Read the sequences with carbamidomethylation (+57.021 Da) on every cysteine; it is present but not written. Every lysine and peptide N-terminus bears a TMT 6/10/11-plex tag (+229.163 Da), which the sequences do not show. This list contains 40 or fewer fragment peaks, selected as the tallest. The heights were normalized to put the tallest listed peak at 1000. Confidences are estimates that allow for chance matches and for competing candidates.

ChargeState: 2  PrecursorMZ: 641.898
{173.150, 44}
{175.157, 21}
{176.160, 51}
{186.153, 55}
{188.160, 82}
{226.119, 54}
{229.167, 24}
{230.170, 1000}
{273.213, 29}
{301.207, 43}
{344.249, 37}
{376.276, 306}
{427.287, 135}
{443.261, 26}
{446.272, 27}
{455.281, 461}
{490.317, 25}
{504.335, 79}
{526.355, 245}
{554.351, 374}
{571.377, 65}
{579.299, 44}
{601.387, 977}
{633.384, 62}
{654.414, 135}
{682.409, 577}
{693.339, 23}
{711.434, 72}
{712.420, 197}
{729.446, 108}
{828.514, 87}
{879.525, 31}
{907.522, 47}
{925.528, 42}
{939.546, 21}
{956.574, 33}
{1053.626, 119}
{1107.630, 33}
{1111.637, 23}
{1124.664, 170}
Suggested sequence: PQVQPQK, probability 0.99
Calculated monoisotopic mass: 1281.7811 Da | Matched intensity: 84% | Bonds covered: 6 of 6 | Protein match: Ferrochelatase, mitochondrial (FECH, P22830) | Observed mass: 1281.781 Da | Stretches of unproven order: none
Fragment assignments:
- 376.276: y1
- 504.335: y2
- 601.387: y3
- 729.446: y4
- 828.514: y5
- 956.574: y6
- 455.281: b2
- 554.351: b3
- 682.409: b4
- 907.522: b6
- 711.434: y4-H2O
- 712.420: y4-NH3
- 939.546: y6-NH3
- 427.287: a2
- 526.355: a3
- 654.414: a4
- 879.525: a6
- 633.384: precursor-NH3++
- 226.119: internal-QP
- 230.170: intact tag

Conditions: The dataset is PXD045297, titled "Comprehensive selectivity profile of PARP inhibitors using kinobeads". The sample was obtained from Homo sapiens. Sample conditions: material: lysate mix of HEK293, K-562, HepG2 cells and placenta; method: kinobeads pull-down, TMT labelled. Enzyme used for proteolysis: trypsin.